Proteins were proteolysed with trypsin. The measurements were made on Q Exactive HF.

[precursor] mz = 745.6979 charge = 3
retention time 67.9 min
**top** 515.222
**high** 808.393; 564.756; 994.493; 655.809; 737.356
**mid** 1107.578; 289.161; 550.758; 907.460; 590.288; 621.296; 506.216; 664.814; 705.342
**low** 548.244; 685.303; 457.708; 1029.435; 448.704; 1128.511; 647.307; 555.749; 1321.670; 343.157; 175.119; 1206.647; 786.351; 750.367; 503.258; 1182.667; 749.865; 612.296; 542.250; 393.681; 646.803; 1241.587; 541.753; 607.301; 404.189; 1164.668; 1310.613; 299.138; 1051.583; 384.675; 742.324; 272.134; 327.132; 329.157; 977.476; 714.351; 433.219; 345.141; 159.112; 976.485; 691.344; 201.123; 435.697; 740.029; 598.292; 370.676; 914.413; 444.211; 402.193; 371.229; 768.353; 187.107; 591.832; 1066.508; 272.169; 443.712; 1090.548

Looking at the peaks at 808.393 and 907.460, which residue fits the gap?
Subtraction gives 99.067, which matches the residue mass of valine (V) (99.068).

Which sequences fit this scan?
RFEDHTQDVLSVAFSVDNR (firm, 99%)

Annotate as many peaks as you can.
159.112 (SV-CO internal), 175.119 (y1), 187.107 (SV internal), 201.123 (LS internal), 272.134 (y2-NH3), 289.161 (y2), 343.157 (b5++), 345.141 (TQD internal), 371.229 (LSVA internal), 384.675 (b6-H2O++), 393.681 (b6++), 404.189 (y3), 433.219 (b3), 444.211 (TQDV internal), 448.704 (b7-H2O++), 457.708 (b7++), 503.258 (y4), 506.216 (b8-H2O++), 515.222 (b8++), 548.244 (b4), 555.749 (b9-H2O++), 564.756 (b9++), 590.288 (y5), 612.296 (b10-H2O++), 621.296 (b10++), 655.809 (b11-H2O++), 664.814 (b11++), 685.303 (b5), 705.342 (b12-H2O++), 714.351 (b12++), 737.356 (y6), 749.865 (b13++), 750.367 (b13++ 13C), 786.351 (b6), 808.393 (y7), 907.460 (y8), 914.413 (b7), 976.485 (y9-H2O), 977.476 (y9-NH3), 994.493 (y9), 1029.435 (b8), 1090.548 (y10-NH3), 1107.578 (y10), 1128.511 (b9), 1206.647 (y11), 1241.587 (b10), 1310.613 (b11-H2O), 1321.670 (y12)

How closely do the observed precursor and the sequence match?
Theoretical m/z 745.6978; mass error +0.1 ppm.